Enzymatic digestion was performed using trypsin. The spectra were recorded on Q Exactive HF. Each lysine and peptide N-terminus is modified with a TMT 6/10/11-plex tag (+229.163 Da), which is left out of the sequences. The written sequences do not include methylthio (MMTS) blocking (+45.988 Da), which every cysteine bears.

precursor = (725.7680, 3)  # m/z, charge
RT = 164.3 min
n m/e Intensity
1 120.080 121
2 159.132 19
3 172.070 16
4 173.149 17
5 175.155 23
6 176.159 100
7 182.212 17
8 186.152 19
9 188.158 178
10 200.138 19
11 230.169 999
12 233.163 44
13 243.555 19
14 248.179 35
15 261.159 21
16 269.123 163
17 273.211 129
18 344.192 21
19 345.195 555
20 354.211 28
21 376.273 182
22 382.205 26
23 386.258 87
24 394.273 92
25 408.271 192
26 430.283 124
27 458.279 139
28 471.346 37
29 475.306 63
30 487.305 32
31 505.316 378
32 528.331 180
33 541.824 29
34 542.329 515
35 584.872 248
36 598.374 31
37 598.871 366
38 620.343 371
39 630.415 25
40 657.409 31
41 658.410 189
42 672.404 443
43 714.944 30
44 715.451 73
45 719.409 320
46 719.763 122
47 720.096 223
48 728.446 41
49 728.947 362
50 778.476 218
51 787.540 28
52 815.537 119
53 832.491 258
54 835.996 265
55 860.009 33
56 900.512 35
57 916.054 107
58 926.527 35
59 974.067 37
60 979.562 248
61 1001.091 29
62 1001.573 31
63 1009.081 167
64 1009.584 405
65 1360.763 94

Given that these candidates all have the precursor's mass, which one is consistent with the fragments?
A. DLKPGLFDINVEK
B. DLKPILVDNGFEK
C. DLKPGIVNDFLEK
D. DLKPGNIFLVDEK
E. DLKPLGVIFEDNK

(D)

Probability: 99%
Fragment assignments: 120.080 F immonium; 172.070 internal GN; 230.169 whole tag; 233.163 internal IF-28; 261.159 internal IF; 269.123 internal PGN; 345.195 b_1; 376.273 y_1; 382.205 internal PGNI; 408.271 b_3(2+); 430.283 a_2; 458.279 b_2; 471.346 internal LK; 487.305 y_2-18; 505.316 y_2; 542.329 b_6(2+); 598.871 b_7(2+); 620.343 y_3; 672.404 b_8(2+); 719.409 y_4; 719.763 parent-18(3+); 720.096 parent-17(3+); 728.947 b_9(2+); 778.476 b_10(2+); 787.540 a_3; 815.537 b_3; 832.491 y_5; 835.996 b_11(2+); 900.512 b_12(2+); 916.054 y_12(2+); 979.562 y_6; 1360.763 y_10